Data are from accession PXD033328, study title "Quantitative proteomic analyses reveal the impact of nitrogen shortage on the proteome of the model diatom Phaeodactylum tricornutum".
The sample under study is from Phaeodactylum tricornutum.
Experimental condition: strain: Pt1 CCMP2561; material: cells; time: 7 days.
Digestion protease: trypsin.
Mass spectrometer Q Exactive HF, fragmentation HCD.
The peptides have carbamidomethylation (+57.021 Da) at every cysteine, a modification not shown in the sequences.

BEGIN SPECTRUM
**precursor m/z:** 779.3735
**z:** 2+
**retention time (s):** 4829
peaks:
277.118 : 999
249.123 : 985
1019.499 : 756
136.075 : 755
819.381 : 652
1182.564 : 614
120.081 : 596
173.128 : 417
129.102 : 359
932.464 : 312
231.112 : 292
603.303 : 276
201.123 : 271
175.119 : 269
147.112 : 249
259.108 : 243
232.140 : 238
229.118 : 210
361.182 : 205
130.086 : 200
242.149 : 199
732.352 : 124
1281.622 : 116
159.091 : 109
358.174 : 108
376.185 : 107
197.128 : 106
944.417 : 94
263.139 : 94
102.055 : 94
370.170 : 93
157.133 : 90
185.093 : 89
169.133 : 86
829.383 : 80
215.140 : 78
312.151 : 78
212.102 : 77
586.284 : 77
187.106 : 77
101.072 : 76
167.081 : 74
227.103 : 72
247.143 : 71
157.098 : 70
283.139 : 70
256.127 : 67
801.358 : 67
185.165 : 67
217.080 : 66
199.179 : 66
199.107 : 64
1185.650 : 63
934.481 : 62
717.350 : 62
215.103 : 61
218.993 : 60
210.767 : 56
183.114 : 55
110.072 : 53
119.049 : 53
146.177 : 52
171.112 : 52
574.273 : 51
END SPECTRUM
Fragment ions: y1 175.119; y2 232.140; y3 361.182; y5 603.303; y6 732.352; y7 819.381; y8 932.464; y9 1019.499; y10 1182.564; y11 1281.622; b2 277.118; b3 376.185; y5-17 586.284; b2-18 259.108; b3-18 358.174; a1 102.055; a2 249.123; int SL-28 173.128; int SL-18 183.114; int SL 201.123; int SE 217.080; int FV 247.143; int VY 263.139; imm. F 120.081; imm. Y 136.075
Sequence: EFVYSLSELEEGR
Probability: 99%
Mods: none; Chemical formula: C69H104N16O25; Monoisotopic mass: 1556.7359 Da; Explained intensity: 69%; Backbone bonds with an ion: 10 of 12; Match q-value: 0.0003; Precursor neutral mass: 1556.732 Da